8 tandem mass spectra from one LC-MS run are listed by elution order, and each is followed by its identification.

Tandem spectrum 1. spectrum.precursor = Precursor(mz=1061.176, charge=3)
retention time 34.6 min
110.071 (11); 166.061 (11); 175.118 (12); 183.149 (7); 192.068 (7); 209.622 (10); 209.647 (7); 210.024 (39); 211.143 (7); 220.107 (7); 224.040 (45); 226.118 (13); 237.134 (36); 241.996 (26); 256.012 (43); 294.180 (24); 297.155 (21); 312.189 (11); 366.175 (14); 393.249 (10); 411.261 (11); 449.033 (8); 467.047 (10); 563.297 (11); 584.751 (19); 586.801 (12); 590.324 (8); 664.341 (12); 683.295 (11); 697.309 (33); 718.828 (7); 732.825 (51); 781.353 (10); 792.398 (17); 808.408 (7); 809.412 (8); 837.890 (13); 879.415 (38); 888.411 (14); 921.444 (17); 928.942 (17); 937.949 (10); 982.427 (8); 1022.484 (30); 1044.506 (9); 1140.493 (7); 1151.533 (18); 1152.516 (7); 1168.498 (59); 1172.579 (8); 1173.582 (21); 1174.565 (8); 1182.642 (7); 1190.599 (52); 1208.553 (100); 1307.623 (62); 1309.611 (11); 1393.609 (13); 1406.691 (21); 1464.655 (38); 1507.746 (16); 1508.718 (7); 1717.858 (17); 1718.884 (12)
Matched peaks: 175.118 is y1 +R; 563.297 is y5; 664.341 is y6 +T; 792.398 is y7 +Q; 921.444 is y8 +E; 1022.484 is y9 +T; 1151.533 is y10 +E; 1208.553 is y11 +G; 1307.623 is y12 +V; 1406.691 is y13 +V; 1507.746 is y14 +T; 1717.858 is y16 +PL; 237.134 is b2 +VH; 366.175 is b3 +E; 982.427 is b8; 1168.498 is b10 +GE; 584.751 is b10²⁺; 1393.609 is b12 +PQ; 697.309 is b12²⁺; 1464.655 is b13 +A; 732.825 is b13²⁺; 781.353 is b14²⁺ +P; 837.890 is b15²⁺ +L; 888.411 is b16²⁺ +T; 937.949 is b17²⁺ +V; 879.415 is b16-H2O²⁺; 928.942 is b17-H2O²⁺; 183.149 is internal-PL-CO; 211.143 is internal-PL; 226.118 is internal-PQ; 294.180 is internal-PLT-H2O; 297.155 is internal-PQA; 312.189 is internal-PLT; 411.261 is internal-PLTV; 110.071 is Imm-H
Interpretation: VHEQTYSHGEPQAPLTVVGETEQTGTMVR (confidence 0.99)
Modifications: none
Elemental formula: C135H213N39O48S
Calculated monoisotopic mass: 3180.5146 Da
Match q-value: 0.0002
Precursor neutral mass: 3180.506 Da
Order not shown by the fragments: V1-H2, Q4-H8, G9-E10, P11-Q12, G25-V28

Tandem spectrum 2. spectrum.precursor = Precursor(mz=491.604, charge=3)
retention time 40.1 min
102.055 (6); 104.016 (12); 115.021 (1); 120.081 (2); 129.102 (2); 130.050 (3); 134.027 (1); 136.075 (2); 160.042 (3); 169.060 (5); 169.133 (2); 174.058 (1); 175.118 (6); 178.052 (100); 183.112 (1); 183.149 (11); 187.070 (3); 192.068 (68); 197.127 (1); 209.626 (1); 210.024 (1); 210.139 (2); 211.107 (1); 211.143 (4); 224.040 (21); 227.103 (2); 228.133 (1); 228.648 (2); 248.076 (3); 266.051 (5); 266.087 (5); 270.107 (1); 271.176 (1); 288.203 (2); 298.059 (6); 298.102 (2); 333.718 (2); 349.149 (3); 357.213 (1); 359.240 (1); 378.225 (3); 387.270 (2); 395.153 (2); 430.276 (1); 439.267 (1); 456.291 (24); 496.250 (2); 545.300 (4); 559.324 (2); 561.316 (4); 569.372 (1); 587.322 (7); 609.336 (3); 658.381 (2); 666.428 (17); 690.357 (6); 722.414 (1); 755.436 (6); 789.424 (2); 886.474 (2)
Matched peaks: 175.118 is y1 +R; 288.203 is y2 +I; 387.270 is y3 +V; 561.316 is y4 +C[+71.0371]; 690.357 is y5 +E; 789.424 is y6 +V; 886.474 is y7 +P; 357.213 is b3 +KLD; 587.322 is b5 +MV; 271.176 is y2-NH3; 559.324 is a5; 102.055 is Imm-E
Interpretation: KLDMVPVEC[+71.0371]VIR (confidence 0.90)
Precursor neutral mass: 1471.790 Da

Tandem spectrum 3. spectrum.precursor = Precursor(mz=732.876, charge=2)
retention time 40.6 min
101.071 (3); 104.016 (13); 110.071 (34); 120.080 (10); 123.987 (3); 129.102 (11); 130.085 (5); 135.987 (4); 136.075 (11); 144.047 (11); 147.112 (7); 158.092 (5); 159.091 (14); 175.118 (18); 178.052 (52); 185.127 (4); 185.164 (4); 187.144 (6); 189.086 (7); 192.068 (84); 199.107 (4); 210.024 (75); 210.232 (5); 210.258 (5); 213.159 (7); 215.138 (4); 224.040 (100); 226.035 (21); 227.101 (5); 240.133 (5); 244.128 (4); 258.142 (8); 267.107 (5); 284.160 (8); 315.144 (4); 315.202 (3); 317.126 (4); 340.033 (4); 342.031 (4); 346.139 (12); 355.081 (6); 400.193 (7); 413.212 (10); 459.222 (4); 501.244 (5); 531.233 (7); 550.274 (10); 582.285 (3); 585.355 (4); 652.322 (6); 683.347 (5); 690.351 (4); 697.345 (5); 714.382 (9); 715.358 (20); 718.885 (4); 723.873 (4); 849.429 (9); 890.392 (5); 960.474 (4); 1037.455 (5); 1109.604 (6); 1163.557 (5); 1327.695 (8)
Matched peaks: 147.112 is y1 +K; 413.212 is y3 +HE; 550.274 is y4 +H; 849.429 is y6 +WI; 1163.557 is y8 +WQ; 582.285 is y8²⁺; 189.086 is b2 +TS; 129.102 is y1-H2O; 130.085 is y1-NH3; 258.142 is y2-H2O; 960.474 is y7-NH3; 284.160 is b3-H2O; 723.873 is precursor-H2O²⁺; 101.071 is Imm-Q; 110.071 is Imm-H; 159.091 is Imm-W
Interpretation: TSIWQWIHHEK (confidence 0.99)
Modifications: none
Elemental formula: C69H97N19O17
Calculated monoisotopic mass: 1463.7310 Da
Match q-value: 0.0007
Precursor neutral mass: 1463.737 Da
Order not shown by the fragments: T1-S2, W4-Q5, W6-I7, H9-E10

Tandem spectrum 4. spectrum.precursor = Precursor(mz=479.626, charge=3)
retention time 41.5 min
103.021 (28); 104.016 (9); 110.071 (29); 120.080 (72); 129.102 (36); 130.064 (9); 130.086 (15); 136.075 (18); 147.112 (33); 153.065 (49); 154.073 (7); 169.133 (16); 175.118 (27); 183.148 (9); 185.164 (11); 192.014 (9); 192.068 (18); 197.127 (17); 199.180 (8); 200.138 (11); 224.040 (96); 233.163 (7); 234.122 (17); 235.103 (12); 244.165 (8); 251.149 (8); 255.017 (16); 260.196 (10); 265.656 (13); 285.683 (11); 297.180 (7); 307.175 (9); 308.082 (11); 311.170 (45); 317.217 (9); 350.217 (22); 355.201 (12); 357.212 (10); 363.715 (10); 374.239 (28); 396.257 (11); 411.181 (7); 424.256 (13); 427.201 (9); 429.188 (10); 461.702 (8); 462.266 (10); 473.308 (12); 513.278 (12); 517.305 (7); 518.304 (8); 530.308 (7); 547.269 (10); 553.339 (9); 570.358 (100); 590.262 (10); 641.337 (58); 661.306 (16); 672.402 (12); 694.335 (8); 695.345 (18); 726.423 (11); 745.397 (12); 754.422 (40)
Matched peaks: 147.112 is y1 +K; 260.196 is y2 +L; 374.239 is y3 +N; 473.308 is y4 +V; 570.358 is y5 +P; 285.683 is y5²⁺; 350.217 is b3 +LVH; 513.278 is b4 +Y; 641.337 is b5 +Q; 754.422 is b6 +L; 129.102 is y1-H2O; 130.086 is y1-NH3; 357.212 is y3-NH3; 185.164 is a2; 726.423 is a6; 311.170 is internal-PVN; 424.256 is internal-IPVN; 429.188 is internal-HYQ; 110.071 is Imm-H; 136.075 is Imm-Y
Interpretation: LVHYQLIPVNLK (confidence 0.99)
Modifications: none
Elemental formula: C69H113N17O16
Calculated monoisotopic mass: 1435.8551 Da
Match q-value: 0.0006
Precursor neutral mass: 1435.856 Da
Order not shown by the fragments: L1-H3

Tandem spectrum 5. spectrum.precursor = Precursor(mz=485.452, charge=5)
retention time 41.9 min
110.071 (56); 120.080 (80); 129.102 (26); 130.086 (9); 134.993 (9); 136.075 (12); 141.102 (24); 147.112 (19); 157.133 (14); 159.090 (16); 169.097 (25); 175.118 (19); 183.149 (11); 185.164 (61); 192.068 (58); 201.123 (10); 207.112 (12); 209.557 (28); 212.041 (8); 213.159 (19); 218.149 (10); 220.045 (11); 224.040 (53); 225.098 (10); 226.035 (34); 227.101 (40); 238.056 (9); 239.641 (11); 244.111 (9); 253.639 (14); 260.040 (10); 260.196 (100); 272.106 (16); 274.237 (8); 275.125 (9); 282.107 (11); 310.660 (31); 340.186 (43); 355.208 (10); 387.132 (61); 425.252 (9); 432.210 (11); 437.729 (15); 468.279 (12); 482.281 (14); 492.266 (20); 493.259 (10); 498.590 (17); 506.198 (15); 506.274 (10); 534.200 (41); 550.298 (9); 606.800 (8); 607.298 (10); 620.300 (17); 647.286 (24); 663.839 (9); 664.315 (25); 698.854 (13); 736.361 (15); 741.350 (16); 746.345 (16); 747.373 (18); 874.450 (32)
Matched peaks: 147.112 is y1 +K; 218.149 is y2 +A; 355.208 is y3 +H; 492.266 is y4 +H; 607.298 is y5 +D; 664.315 is y6 +G; 874.450 is y8 +PL; 437.729 is y8²⁺; 606.800 is y11²⁺ +SHN; 698.854 is y13²⁺ +AI; 498.590 is y14³⁺ +P; 213.159 is b2 +LV; 746.345 is b6; 129.102 is y1-H2O; 130.086 is y1-NH3; 201.123 is y2-NH3; 647.286 is y6-NH3; 185.164 is a2; 387.132 is internal-PC[+71.0371]D; 506.274 is internal-PAISH; 534.200 is internal-PC[+71.0371]DF; 110.071 is Imm-H; 120.080 is Imm-F
Interpretation: LVPC[+71.0371]DFIAPAISHNPLGDHHAK (confidence 0.90)
Precursor neutral mass: 2422.224 Da

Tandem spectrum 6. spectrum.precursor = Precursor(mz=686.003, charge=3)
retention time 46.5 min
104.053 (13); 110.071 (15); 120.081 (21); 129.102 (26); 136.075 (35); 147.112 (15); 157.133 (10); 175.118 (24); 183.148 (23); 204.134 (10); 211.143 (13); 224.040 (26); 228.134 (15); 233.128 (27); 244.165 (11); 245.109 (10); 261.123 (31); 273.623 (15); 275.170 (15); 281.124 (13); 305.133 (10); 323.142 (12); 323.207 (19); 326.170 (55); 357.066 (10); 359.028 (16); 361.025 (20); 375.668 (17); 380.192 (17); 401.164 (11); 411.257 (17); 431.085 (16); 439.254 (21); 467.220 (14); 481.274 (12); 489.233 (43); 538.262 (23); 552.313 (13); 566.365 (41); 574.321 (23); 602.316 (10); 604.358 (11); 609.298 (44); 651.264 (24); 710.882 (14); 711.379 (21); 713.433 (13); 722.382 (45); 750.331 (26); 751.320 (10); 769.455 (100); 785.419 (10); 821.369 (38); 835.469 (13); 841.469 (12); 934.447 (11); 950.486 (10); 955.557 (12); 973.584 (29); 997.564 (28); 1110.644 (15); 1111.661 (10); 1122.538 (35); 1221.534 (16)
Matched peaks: 175.118 is y1 +R; 467.220 is y3 +YE; 538.262 is y4 +A; 609.298 is y5 +A; 722.382 is y6 +L; 835.469 is y7 +I; 950.486 is y8 +D; 1122.538 is y10 +GD; 323.142 is b3 +HAN; 651.264 is b6 +PC[+71.0371]G; 750.331 is b7 +V; 375.668 is b7²⁺; 821.369 is b8 +A; 934.447 is b9 +I; 1221.534 is b12 +GDD; 261.123 is y4-NH3²⁺; 305.133 is b3-H2O; 228.134 is internal-GVA; 401.164 is internal-IGDD; 110.071 is Imm-H; 136.075 is Imm-Y
Interpretation: HANPC[+71.0371]GVAIGDDILAAYER (confidence 0.90)
Precursor neutral mass: 2054.987 Da
Probably co-isolated: YPIDIPAVAAAAAK, charge 2, m/z 685.89; its peaks: 147.112 is y1; 489.233 is b4; 602.316 is b5; 769.455 is y9; 997.564 is y11; 1110.644 is y12

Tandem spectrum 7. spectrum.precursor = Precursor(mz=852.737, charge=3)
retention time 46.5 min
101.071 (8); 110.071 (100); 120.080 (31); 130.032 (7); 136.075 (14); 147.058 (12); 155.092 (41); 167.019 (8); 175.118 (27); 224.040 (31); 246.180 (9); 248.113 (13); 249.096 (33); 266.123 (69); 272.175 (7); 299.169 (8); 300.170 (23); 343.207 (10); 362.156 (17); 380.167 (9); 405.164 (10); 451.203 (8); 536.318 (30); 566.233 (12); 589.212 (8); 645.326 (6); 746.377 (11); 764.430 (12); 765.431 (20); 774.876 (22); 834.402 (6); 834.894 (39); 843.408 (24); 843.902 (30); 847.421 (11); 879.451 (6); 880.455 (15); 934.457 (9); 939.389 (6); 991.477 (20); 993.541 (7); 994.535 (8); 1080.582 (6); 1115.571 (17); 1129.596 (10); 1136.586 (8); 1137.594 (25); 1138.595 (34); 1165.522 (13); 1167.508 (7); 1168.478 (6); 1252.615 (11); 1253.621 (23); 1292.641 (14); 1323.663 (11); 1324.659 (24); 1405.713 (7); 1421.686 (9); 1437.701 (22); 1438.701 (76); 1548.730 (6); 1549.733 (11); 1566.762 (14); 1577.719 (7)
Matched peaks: 175.118 is y1 +R; 645.326 is y5; 746.377 is y6 +T; 847.421 is y7 +T; 934.457 is y8 +S; 991.477 is y9 +G; 1165.522 is y10 +C[+71.0371]; 1115.571 is b10; 101.071 is Imm-Q; 120.080 is Imm-F; 136.075 is Imm-Y
Interpretation: IPLLQNGTYDFEC[+71.0371]GSTTNNLER (confidence 0.90)
Precursor neutral mass: 2555.189 Da
Probably co-isolated: HQNADGSIDLDTLFR, charge 2, m/z 851.41; its peaks: 266.123 is b2; 380.167 is b3; 451.203 is b4; 536.318 is y4; 566.233 is b5; 764.430 is y6; 879.451 is y7; 1136.586 is y10

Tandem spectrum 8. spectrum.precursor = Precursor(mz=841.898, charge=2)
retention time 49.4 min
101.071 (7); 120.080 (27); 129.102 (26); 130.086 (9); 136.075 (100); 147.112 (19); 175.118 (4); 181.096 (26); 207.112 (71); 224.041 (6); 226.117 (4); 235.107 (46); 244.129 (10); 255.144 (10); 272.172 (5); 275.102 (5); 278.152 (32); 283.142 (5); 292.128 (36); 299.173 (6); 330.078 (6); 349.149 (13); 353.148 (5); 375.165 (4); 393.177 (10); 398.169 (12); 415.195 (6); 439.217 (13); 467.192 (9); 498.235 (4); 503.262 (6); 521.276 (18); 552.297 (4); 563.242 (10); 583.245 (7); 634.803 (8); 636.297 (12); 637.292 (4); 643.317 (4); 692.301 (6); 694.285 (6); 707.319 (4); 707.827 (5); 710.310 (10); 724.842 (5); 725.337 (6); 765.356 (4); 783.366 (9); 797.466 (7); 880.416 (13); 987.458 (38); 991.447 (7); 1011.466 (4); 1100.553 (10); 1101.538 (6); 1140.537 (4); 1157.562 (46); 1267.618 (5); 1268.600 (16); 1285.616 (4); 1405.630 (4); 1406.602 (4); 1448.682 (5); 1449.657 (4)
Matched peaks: 147.112 is y1 +K; 278.152 is y2 +M; 393.177 is y3 +D; 521.276 is y4 +K; 636.297 is y5 +D; 783.366 is y6 +F; 987.458 is y8 +FG; 1100.553 is y9 +L; 1157.562 is y10 +G; 1285.616 is y11 +Q; 643.317 is y11²⁺; 1448.682 is y12 +Y; 724.842 is y12²⁺; 235.107 is b2 +SF; 398.169 is b3 +Y; 583.245 is b5 +QG; 1405.630 is b12; 129.102 is y1-H2O; 130.086 is y1-NH3; 375.165 is y3-H2O; 503.262 is y4-H2O; 765.356 is y6-H2O; 1140.537 is y10-NH3; 1267.618 is y11-H2O; 1268.600 is y11-NH3; 634.803 is y11-NH3²⁺; 637.292 is b11-NH3²⁺; 207.112 is a2; 244.129 is internal-DK; 292.128 is internal-YQ; 299.173 is internal-QGL; 349.149 is internal-YQG; 467.192 is internal-FGFD; 101.071 is Imm-Q; 120.080 is Imm-F; 136.075 is Imm-Y; 725.337 is y12²⁺ iso1
Interpretation: SFYQGLFGFDKDMK (confidence 0.99)
Modifications: none
Elemental formula: C79H111N17O22S
Calculated monoisotopic mass: 1681.7810 Da
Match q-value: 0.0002
Precursor neutral mass: 1681.781 Da
Order not shown by the fragments: S1-F2, F7-G8

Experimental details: The enzyme used for digestion was trypsin. Acquired on Q Exactive HF.